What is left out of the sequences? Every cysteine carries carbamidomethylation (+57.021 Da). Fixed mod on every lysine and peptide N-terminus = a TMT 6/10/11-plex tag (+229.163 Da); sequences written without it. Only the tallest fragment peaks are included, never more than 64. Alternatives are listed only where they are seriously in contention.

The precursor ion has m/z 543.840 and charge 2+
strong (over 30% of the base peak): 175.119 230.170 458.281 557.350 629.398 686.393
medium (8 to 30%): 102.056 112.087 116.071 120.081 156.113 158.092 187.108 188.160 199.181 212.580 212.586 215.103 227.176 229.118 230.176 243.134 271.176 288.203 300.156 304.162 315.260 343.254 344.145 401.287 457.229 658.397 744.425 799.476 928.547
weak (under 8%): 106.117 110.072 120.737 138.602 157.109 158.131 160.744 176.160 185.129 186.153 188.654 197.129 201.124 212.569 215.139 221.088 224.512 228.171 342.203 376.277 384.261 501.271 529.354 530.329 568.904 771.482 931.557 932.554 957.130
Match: IDVELLR
Reliability: 99%
PTMs: only the fixed ones
Chemical formula: C46[13C]4H88N11[15N]O14
Monoisotopic mass: 1085.6647 Da
Share of listed intensity explained: 78%
Backbone bonds with an ion: 6 of 6
From protein: LD39136p (Dmel\CG18011, Q7K1V0)
Protein positions: 604-610
Taxon: Drosophila melanogaster
Residues the ladder does not order: none
Peak identities: 102.056 Imm-E | 112.087 Imm-R-17 | 157.109 y1-18 | 158.092 y1-17 | 175.119 y1 | 187.108 internal DV-28 | 199.181 internal LL-28 | 201.124 internal VE-28 | 215.103 internal DV | 215.139 internal EL-28 | 227.176 internal LL | 229.118 internal VE | 230.170 whole tag | 243.134 internal EL | 271.176 y2-17 | 288.203 y2 | 315.260 a1 | 342.203 internal VEL | 343.254 b1 | 344.145 internal DVE | 384.261 y3-17 | 401.287 y3 | 457.229 internal DVEL | 458.281 b2 | 529.354 a3 | 530.329 y4 | 557.350 b3 | 629.398 y5 | 658.397 a4 | 686.393 b4 | 744.425 y6 | 771.482 a5 | 799.476 b5

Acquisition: Sample from Drosophila melanogaster. Conditions of this sample: material: whole embryos; time: 3-5 h after egg laying (post-MZT); extract: iPOND streptavidin pull-down of EdU-labelled nascent chromatin; multiplexed conditions: EdU pulse and thymidine chase replicates. The digest was prepared with trypsin. Note that fragmentation was by HCD.